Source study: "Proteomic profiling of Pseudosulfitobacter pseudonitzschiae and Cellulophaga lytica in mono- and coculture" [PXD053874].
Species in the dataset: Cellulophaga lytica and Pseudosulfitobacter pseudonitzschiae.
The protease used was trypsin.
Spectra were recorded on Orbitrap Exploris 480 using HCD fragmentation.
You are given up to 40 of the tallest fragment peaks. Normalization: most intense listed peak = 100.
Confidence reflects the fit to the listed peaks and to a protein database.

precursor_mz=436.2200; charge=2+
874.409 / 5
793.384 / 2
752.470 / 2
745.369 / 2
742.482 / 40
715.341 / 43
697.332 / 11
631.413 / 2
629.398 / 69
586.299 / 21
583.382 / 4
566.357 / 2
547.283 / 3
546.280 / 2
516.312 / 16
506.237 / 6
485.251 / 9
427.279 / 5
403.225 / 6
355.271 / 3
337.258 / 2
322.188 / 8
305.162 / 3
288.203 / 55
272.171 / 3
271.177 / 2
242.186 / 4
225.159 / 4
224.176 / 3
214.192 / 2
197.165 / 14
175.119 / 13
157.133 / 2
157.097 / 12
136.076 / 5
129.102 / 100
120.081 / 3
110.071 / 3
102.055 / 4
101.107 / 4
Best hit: GVETYFR (99%)
Mods: none | Formula: C40H58N10O12 | Calculated mass: 870.4236 Da | Intensity explained: 44% | Bonds covered: 5 of 6 | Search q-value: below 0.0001 | Protein match: Elongation factor 4 (lepA, F0RGU4) | Position in protein: 204-210 | Protein's organism: Cellulophaga lytica | Order taken from the database: G1-V2
Explained peaks: Imm-E (102.055); Imm-F (120.081); a2 (129.102); Imm-Y (136.076); b2 (157.097); y1 (175.119); y2-NH3 (305.162); y2 (322.188); y3 (485.251); y4 (586.299); y5 (715.341)
Probably co-isolated: KIILDLR, 2+, precursor 435.79. Ions: b2 (242.186); y2 (288.203); b3 (355.271); y4 (516.312); b5 (583.382); y5 (629.398); y6 (742.482)